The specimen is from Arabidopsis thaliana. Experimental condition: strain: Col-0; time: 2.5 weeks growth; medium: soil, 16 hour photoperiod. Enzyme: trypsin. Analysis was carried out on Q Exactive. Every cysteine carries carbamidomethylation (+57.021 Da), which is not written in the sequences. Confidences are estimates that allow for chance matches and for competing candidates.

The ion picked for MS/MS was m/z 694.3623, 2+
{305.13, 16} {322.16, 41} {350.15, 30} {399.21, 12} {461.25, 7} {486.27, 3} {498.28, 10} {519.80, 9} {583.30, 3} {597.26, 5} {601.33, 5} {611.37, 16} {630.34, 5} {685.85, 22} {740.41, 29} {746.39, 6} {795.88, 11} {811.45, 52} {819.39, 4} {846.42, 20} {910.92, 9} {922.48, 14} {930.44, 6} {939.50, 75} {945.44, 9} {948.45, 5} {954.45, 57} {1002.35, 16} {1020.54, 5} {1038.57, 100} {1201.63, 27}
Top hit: WYVQAELVHSR [high]
Mods: none
Elemental formula: C64H94N18O17
Theoretical neutral mass: 1386.7044 Da
Matched intensity: 71%
Cleavages seen: 8 of 10
Observed mass: 1386.710 Da
Order taken from the database: H9-R11
Ions assigned:
ion	m/z
a2	322.16
b2	350.15
y3	399.21
y8-H2O^2	461.25
y4	498.28
y9^2	519.80
y10^2	601.33
y5	611.37
p-NH3^2	685.85
y6	740.41
y7	811.45
y8-NH3	922.48
y8	939.50
y9	1038.57
y10	1201.63